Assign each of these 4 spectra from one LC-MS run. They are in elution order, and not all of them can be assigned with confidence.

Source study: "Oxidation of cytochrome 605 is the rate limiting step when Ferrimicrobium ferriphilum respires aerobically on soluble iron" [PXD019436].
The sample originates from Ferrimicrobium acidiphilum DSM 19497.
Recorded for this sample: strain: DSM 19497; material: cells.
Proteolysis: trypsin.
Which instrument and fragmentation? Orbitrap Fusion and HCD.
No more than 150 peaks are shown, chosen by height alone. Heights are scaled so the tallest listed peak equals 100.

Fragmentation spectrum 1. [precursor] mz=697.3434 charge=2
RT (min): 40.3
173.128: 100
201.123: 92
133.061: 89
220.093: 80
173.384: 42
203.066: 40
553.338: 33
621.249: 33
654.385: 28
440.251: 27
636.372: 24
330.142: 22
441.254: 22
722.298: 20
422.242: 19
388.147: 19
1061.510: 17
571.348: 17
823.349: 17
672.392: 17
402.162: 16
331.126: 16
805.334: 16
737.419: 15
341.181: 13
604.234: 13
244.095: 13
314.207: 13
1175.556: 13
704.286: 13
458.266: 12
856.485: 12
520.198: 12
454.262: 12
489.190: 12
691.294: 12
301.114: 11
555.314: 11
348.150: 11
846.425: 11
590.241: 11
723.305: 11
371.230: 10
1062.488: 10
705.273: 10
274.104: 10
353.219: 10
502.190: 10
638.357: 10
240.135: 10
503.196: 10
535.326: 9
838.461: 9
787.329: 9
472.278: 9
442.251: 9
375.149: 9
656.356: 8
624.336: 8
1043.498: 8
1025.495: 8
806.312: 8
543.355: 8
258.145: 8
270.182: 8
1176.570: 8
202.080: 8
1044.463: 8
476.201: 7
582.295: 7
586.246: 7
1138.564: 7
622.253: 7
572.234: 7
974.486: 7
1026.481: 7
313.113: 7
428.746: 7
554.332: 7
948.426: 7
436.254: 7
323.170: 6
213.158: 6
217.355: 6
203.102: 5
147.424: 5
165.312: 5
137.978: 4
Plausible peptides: no confident match

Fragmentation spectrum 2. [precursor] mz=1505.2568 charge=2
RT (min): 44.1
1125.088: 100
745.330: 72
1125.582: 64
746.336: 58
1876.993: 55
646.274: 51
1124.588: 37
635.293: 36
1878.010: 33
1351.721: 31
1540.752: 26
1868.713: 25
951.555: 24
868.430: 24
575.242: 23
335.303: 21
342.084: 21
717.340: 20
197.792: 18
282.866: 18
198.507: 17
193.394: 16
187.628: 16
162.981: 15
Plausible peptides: not identified

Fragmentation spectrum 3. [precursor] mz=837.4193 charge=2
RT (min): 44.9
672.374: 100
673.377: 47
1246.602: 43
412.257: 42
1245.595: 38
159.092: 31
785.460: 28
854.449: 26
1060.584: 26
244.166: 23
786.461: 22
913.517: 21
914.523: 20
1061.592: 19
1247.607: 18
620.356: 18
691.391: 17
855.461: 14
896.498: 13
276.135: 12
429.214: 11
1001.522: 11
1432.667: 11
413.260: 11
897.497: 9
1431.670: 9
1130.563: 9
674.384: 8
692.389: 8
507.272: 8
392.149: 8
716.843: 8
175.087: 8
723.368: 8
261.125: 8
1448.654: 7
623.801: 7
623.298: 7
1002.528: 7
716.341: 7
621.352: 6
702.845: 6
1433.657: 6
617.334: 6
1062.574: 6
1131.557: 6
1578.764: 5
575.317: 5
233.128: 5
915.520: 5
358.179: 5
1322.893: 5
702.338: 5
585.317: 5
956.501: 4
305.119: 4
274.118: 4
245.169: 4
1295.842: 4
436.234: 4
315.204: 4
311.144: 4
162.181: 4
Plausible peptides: unidentified

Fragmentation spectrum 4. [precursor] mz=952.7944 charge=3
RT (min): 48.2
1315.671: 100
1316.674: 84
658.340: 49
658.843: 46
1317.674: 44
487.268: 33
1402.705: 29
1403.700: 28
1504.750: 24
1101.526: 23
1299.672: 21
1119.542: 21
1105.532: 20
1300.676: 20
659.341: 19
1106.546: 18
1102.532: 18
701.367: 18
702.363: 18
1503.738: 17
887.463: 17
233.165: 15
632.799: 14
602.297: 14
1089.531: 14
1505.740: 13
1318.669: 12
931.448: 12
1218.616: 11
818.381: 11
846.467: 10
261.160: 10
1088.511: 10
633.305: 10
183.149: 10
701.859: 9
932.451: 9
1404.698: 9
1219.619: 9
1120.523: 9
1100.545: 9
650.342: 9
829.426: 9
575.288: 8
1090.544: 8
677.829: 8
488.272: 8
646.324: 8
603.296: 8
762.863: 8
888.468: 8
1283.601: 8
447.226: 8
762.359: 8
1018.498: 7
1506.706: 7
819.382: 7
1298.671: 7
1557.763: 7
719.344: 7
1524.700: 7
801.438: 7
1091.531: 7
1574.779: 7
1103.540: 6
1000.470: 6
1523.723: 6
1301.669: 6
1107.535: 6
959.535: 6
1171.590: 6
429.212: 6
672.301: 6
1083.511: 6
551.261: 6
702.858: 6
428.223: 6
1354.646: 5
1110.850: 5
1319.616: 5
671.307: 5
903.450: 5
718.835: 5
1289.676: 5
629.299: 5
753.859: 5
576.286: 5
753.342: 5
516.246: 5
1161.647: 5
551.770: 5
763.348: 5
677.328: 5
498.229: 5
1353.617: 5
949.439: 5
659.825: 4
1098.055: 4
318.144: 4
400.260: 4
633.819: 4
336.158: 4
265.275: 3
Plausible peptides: no confident match